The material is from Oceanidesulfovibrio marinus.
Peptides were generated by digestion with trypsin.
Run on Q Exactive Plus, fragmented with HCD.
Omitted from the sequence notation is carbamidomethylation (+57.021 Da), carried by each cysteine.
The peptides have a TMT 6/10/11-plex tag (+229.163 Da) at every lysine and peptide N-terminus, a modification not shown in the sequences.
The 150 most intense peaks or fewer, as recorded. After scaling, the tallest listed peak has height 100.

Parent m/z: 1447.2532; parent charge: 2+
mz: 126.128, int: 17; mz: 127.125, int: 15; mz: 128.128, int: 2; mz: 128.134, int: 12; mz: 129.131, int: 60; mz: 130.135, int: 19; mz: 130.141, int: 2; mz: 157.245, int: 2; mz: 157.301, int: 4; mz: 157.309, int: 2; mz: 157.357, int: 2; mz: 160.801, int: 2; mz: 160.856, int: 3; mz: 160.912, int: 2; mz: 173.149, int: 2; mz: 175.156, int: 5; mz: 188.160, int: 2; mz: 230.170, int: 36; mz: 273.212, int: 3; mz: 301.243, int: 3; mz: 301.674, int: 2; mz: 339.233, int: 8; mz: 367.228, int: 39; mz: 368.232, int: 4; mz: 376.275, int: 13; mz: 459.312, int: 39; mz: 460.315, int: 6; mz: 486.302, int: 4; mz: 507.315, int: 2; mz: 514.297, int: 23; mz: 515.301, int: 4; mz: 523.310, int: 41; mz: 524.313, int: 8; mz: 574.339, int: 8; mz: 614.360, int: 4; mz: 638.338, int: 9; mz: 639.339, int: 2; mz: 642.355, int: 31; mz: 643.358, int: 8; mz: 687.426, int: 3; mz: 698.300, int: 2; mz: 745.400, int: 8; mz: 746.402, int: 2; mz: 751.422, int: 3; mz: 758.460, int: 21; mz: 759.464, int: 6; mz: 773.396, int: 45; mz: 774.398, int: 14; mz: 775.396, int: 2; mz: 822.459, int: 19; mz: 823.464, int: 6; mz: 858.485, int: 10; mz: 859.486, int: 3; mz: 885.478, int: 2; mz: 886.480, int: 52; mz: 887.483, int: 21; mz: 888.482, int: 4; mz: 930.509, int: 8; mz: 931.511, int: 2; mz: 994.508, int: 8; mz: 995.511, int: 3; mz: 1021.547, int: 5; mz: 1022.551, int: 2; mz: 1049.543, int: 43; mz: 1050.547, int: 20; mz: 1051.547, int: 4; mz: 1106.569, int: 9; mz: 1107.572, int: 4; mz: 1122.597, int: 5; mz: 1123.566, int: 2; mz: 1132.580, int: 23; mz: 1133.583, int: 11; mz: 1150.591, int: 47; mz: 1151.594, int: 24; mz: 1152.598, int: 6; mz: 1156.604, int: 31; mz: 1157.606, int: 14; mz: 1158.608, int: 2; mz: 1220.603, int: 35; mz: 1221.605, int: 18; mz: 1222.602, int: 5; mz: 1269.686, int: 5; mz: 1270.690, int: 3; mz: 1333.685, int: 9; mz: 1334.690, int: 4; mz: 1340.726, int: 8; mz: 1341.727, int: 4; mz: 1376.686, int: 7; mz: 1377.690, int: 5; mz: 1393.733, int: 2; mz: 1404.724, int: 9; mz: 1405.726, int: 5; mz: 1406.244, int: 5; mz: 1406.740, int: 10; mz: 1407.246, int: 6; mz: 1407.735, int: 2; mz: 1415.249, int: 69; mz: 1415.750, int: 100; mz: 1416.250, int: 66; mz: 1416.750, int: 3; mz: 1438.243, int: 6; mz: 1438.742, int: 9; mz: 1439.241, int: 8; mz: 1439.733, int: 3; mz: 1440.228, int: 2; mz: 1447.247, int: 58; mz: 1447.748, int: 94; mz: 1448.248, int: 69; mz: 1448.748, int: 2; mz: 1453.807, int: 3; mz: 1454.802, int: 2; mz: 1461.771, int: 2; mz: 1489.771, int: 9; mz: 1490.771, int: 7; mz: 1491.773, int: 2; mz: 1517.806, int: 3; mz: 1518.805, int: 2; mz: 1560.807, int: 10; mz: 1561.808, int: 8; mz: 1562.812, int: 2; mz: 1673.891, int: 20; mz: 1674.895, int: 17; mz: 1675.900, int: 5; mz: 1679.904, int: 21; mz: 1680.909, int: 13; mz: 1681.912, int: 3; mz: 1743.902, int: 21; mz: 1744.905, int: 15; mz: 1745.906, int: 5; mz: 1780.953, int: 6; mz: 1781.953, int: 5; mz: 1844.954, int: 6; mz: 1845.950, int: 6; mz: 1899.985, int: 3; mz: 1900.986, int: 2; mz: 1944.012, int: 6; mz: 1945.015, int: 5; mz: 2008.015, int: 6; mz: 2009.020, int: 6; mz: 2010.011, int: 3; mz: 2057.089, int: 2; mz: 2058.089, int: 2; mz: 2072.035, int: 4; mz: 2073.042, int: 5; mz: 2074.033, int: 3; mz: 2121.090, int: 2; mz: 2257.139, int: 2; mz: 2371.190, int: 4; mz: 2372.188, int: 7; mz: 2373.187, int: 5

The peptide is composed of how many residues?
It contains 21 residues.

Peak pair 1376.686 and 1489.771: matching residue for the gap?
The separation is 113.085, consistent with leucine or isoleucine (L/I) at residue mass 113.084.

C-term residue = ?
K, that is, lysine.

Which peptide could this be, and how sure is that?
HFQMIYTPEIALPEGDALDM(+15.99)K [very strong, 99%]

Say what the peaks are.
reporter ion 126.13, reporter ion 127.13, reporter ion 128.13, reporter ion 128.13, reporter ion 129.13, reporter ion 130.14, reporter ion 130.14, tag ion 230.17, a1 339.23, b1 367.23, b1 13C 368.23, y1 376.28, y2-64 459.31, y2-64 13C 460.32, a2 486.30, b2 514.30, b2 13C 515.30, y2 523.31, y2 13C 524.31, y3-64 574.34, a3 614.36, y3 638.34, y3 13C 639.34, b3 642.36, b3 13C 643.36, y4-64 687.43, a4 745.40, a4 13C 746.40, y4 751.42, y5-64 758.46, y5-64 13C 759.46, b4 773.40, b4 13C 774.40, b4 13C2 775.40, y5 822.46, y5 13C 823.46, a5 858.49, a5 13C 859.49, b5 886.48, b5 13C 887.48, b5 13C2 888.48, y7-64 930.51, y7-64 13C 931.51, y7 994.51, y7 13C 995.51, a6 1021.55, a6 13C 1022.55, b6 1049.54, b6 13C 1050.55, b6 13C2 1051.55, a7 1122.60, b7-18 1132.58, b7-18 13C 1133.58, b7 1150.59, b7 13C 1151.59, b7 13C2 1152.60, y9-64 1156.60, y9-64 13C 1157.61, y9-64 13C2 1158.61, y9 1220.60, y9 13C 1221.61, y9 13C2 1222.60, y10-64 1269.69, y10-64 13C 1270.69, y10 1333.69, y10 13C 1334.69, y11-64 1340.73, y11-64 13C 1341.73, b9 1376.69, b9 13C 1377.69, y11 1404.72, y11 13C 1405.73, p-64(2+) 1415.25, p-64(2+) 13C 1415.75, p-64(2+) 13C2 1416.25, p-64(2+) 13C3 1416.75, p-18(2+) 1438.24, p-18(2+) 13C 1438.74, p-18(2+) 13C2 1439.24, p-18(2+) 13C3 1439.73, p(2+) 1447.25, p(2+) 13C 1447.75, p(2+) 13C2 1448.25, p(2+) 13C3 1448.75, y12-64 1453.81, y12-64 13C 1454.80, a10 1461.77, b10 1489.77, b10 13C 1490.77, b10 13C2 1491.77, y12 1517.81, y12 13C 1518.81, b11 1560.81, b11 13C 1561.81, b11 13C2 1562.81, b12 1673.89, b12 13C 1674.90, b12 13C2 1675.90, y14-64 1679.90, y14-64 13C 1680.91, y14-64 13C2 1681.91, y14 1743.90, y14 13C 1744.91, y14 13C2 1745.91, y15-64 1780.95, y15-64 13C 1781.95, y15 1844.95, y15 13C 1845.95, b14 1899.99, b14 13C 1900.99, y16-64 1944.01, y16-64 13C 1945.02, y16 2008.02, y16 13C 2009.02, y16 13C2 2010.01, y17-64 2057.09, y17-64 13C 2058.09, b16 2072.04, b16 13C 2073.04, b16 13C2 2074.03, y17 2121.09, b19 2371.19, b19 13C 2372.19, b19 13C2 2373.19

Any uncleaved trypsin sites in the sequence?
The peptide contains none.

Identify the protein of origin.
DUF4198 domain-containing protein (DQK91_18590, A0A6P1ZCS2), residues 21 to 41.